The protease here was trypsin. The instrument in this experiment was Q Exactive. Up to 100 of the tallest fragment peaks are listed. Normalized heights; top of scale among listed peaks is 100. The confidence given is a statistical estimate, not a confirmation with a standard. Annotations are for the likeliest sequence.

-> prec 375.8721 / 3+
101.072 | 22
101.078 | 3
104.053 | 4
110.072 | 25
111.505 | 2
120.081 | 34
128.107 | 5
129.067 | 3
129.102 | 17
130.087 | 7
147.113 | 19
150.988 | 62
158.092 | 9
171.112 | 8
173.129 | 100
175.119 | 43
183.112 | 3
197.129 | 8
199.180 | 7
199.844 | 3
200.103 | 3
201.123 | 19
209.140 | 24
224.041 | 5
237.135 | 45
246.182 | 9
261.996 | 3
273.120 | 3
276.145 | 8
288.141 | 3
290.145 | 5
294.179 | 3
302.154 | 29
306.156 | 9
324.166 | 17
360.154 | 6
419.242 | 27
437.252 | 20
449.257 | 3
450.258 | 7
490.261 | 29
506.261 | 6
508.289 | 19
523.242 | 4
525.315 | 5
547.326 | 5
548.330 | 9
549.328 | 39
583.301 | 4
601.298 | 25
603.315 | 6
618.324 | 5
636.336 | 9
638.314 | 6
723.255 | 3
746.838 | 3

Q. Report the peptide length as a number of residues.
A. Residues: 10.

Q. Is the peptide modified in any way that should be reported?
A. Negative.

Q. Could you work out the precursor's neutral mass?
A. Computed: 1124.594 Da. Method: (m/z − 1.00728) × 3.

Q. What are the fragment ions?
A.
175.119,y1 +R
290.145,y2 +D
490.261,y4 +LS
618.324,y5 +Q
237.135,b2 +HV
324.166,b3 +S
437.252,b4 +I
508.289,b5 +A
158.092,y1-NH3
273.120,y2-NH3
360.154,y3-NH3
601.298,y5-NH3
306.156,b3-H2O
419.242,b4-H2O
209.140,a2
101.072,immonium Q
110.072,immonium H

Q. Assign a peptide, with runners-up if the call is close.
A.
- HVSIAQLSDR 0.99

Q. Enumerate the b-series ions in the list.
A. b2, b3, b4 and b5.

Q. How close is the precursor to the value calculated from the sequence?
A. That is an error of +0.6 ppm, since the calculated m/z is 375.8719.